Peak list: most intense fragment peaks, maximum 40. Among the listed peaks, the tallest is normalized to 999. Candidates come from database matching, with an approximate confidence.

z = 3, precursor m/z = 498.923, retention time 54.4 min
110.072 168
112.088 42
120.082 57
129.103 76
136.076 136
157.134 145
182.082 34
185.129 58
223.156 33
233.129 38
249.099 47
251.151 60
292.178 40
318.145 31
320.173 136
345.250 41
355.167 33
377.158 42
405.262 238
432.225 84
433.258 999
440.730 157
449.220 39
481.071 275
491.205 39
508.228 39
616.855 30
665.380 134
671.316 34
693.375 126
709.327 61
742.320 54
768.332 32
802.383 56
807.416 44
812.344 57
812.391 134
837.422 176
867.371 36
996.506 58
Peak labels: 182.08 is y1 +Y; 432.23 is y3 +HL; 802.38 is y6 +NQQ; 320.17 is b2 +RY; 433.26 is b3 +L; 693.38 is b5 +PY; 807.42 is b6 +N; 671.32 is y5-NH3; 292.18 is a2; 405.26 is a3; 665.38 is a5; 223.16 is internal-HL-CO; 251.15 is internal-HL; 508.23 is internal-NQQH; 110.07 is immonium H; 112.09 is immonium R-NH3; 136.08 is immonium Y
First choice: RYLPYNQQHLY
Probability correct: 99%
Modifications: none
Share of listed intensity explained: 58%
Backbone bonds with an ion: 6 of 10
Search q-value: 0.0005
Protein match: Fatty acid desaturase 3 (FADS3, Q9Y5Q0)
Protein's organism: Homo sapiens
Residues whose order the peaks leave open: R1-Y2, P4-Y5, H9-L10

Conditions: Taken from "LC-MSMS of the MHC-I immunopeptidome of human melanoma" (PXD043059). The sample was taken from Homo sapiens. Sample details: extract: MHC class I immunoprecipitated peptides. Protease digestion: not performed. Note that the instrument was orbitrap.